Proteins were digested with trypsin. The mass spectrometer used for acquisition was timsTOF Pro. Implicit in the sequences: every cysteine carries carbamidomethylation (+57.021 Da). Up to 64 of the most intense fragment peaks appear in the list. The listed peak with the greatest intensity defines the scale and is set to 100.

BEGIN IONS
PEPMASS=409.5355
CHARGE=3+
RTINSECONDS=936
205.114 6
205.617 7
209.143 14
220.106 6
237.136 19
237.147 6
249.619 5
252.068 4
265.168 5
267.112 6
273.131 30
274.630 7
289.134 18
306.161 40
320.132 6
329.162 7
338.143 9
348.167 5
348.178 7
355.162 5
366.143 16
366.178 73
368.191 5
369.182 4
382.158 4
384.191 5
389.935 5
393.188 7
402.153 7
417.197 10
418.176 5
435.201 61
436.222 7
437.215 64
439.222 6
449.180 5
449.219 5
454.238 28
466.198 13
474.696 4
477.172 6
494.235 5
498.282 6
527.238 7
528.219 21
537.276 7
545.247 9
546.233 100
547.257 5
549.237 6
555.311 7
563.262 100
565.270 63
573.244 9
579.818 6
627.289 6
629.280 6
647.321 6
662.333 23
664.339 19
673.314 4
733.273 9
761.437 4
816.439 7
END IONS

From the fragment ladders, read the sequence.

Precursor at m/z 409.5355 and 3+, hence neutral mass 1225.585 Da.

y series (read from the C-terminus; start 19.018, water plus a proton):
y2 306.161: +287.143 = a mass that would fit M + R, or T + W
y3 435.201: +129.040 = E
y4 563.262: +128.061 = Q
y5 662.333: +99.071 = V
Gap between the last y ion and the whole peptide (MH+): 564.26 = unidentified residues

We read the b series from the N-terminus, starting from a proton (1.007):
b2 237.136: +236.129 = a mass that would fit H + V
b3 366.178: +129.042 = E
b4 437.215: +71.037 = A
b5 565.270: +128.055 = Q
b6 664.339: +99.069 = V

Partial sequence: {236.129}EAQVQE{287.143}.

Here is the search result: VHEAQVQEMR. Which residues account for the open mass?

VH weighs 236.127, for the gap of 236.129.
MR weighs 287.142, for the gap of 287.143.
The whole peptide comes to 1225.587 Da, against 1225.585 measured.

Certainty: 99%
Ion assignments:
  306.161 y2
  435.201 y3
  563.262 y4
  662.333 y5
  237.136 b2
  366.178 b3
  437.215 b4
  565.270 b5
  664.339 b6
  289.134 y2-NH3
  417.197 y3-H2O
  418.176 y3-NH3
  545.247 y4-H2O
  546.233 y4-NH3
  273.131 y4-H2O++
  348.167 b3-H2O
  547.257 b5-H2O
  274.630 b5-NH3++
  647.321 b6-NH3
  209.143 a2
  537.276 a5